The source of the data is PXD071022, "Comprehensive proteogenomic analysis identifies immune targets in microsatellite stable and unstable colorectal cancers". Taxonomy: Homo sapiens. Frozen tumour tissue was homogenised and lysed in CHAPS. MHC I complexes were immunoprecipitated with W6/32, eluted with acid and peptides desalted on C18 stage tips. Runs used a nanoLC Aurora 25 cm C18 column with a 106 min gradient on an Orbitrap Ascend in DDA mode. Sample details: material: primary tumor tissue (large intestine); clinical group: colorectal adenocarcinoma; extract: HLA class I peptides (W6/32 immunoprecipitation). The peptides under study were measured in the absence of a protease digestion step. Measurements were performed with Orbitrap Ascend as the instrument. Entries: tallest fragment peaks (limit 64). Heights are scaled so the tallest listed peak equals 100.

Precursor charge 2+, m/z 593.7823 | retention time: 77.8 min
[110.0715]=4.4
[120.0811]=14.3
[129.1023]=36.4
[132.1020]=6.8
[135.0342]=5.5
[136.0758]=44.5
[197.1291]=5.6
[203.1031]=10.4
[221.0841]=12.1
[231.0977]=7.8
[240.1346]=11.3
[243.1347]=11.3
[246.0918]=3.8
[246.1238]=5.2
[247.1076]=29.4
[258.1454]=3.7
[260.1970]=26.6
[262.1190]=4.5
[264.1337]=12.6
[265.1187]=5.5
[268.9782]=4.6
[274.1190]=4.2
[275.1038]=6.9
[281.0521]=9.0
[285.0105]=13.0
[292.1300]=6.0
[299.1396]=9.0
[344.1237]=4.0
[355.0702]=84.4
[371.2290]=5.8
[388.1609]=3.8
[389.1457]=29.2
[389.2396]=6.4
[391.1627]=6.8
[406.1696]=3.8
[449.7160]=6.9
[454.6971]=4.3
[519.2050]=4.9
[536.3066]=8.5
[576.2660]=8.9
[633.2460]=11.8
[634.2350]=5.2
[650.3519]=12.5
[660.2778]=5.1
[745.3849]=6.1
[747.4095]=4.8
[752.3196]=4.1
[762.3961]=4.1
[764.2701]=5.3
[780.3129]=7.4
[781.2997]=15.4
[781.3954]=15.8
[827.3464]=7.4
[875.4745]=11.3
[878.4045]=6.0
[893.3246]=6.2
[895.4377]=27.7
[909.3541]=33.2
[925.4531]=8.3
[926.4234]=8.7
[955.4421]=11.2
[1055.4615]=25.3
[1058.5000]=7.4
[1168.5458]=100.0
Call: QYNMNFEKL, 99%
Modifications: none; Calculated monoisotopic mass: 1185.5488 Da; Mass error: +1.0 ppm; Cleavages seen: 8 of 8; Protein: Caspase-7 (CASP7, P55210); Position in protein: 59-67
Matched peaks: 132.1020 -> y(1)+ | 260.1970 -> y(2)+ | 389.2396 -> y(3)+ | 536.3066 -> y(4)+ | 650.3519 -> y(5)+ | 781.3954 -> y(6)+ | 895.4377 -> y(7)+ | 1058.5000 -> y(8)+ | 292.1300 -> b(2)+ | 406.1696 -> b(3)+ | 1055.4615 -> b(8)+ | 371.2290 -> y(3)-H2O+ | 878.4045 -> y(7)-NH3+ | 274.1190 -> b(2)-H2O+ | 275.1038 -> b(2)-NH3+ | 388.1609 -> b(3)-H2O+ | 389.1457 -> b(3)-NH3+ | 519.2050 -> b(4)-H2O+ | 633.2460 -> b(5)-H2O+ | 634.2350 -> b(5)-NH3+ | 780.3129 -> b(6)-H2O+ | 781.2997 -> b(6)-NH3+ | 909.3541 -> b(7)-H2O+ | 264.1337 -> a(2)+ | 240.1346 -> EK-H2O internal | 246.0918 -> NM internal | 258.1454 -> EK internal | 262.1190 -> NF internal | 391.1627 -> NFE internal | 120.0811 -> Imm-F | 136.0758 -> Imm-Y